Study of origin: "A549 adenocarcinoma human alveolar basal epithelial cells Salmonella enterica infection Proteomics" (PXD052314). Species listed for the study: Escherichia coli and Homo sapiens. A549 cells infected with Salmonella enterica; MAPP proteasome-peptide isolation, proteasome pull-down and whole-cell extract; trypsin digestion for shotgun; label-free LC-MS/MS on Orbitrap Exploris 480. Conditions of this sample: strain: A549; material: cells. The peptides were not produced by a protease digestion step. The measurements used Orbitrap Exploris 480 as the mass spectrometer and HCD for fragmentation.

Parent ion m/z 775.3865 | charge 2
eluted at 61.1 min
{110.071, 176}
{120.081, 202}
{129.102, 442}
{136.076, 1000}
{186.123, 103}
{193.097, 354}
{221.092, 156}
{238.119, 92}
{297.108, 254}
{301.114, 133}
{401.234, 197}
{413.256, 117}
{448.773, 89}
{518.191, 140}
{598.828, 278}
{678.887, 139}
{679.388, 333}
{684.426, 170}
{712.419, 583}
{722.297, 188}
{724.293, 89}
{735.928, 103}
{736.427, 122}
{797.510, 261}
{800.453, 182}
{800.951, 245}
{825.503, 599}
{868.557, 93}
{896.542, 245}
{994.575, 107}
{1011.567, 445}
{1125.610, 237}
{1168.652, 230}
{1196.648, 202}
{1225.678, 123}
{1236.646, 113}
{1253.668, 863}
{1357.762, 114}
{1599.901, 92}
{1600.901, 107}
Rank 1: RMLPTIIADNAGYD
Estimated probability: 99%
Mods: none
Calculated monoisotopic mass: 1548.7606 Da
Error: -1.4 ppm
Intensity explained: 68%
Peak labels: 136.076 immonium Y, 193.097 int GY-28, 221.092 int GY, 297.108 y2, 301.114 int ADN, 401.234 b3, 413.256 b7(2+), 448.773 b8(2+), 598.828 b11(2+), 684.426 a6, 712.419 b6, 797.510 a7, 825.503 b7, 896.542 b8, 1011.567 b9, 1125.610 b10, 1168.652 a11, 1196.648 b11, 1225.678 a12, 1236.646 b12-17, 1253.668 b12